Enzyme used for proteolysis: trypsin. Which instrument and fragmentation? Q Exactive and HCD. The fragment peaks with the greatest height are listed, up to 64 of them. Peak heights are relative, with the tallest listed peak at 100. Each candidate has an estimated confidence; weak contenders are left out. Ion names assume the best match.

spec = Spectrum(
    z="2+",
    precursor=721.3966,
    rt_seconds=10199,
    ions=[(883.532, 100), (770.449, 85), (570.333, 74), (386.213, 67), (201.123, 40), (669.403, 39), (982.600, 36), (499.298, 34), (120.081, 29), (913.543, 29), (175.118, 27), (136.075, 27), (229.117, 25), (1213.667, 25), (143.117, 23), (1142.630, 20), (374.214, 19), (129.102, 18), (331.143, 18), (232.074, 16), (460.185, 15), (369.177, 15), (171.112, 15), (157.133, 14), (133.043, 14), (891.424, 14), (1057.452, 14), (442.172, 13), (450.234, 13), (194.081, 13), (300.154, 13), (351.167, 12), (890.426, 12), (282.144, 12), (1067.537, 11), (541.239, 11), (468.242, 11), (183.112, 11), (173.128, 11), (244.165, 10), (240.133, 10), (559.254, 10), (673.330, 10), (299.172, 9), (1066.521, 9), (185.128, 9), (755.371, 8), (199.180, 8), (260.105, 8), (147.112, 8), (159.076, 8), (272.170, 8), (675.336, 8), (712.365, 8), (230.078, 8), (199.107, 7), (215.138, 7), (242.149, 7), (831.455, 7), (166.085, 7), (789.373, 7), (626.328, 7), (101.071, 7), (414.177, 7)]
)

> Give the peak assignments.
y1 at 175.118 | y3 at 386.213 | y4 at 499.298 | y5 at 570.333 | y6 at 669.403 | y7 at 770.449 | y8 at 883.532 | y9 at 982.600 | y10 at 1142.630 | y11 at 1213.667 | b2 at 229.117 | b3 at 300.154 | b4 at 460.185 | b5 at 559.254 | b3-H2O at 282.144 | b4-H2O at 442.172 | b5-H2O at 541.239 | b7-H2O at 755.371 | a2 at 201.123 | internal VA-CO at 143.117 | internal AL-CO at 157.133 | internal VA at 171.112 | internal AL at 185.128 | internal LT at 215.138 | internal AC(+57.02) at 232.074 | internal C(+57.02)V at 260.105 | internal VAC(+57.02) at 331.143 | Imm-C(cam) at 133.043

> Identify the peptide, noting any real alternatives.
EVAC(+57.02)VLTVALPNR [99%]

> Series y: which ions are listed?
y1, y3, y4, y5, y6, y7, y8, y9, y10 and y11.

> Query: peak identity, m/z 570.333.
The signal at m/z 570.333 corresponds to y5, namely the last 5 residues (ALPNR), charge 1+.

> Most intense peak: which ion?
The identity of the m/z 883.532 peak is y8: the last 8 residues (LTVALPNR), charge 1+.

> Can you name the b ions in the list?
b2, b3, b4 and b5.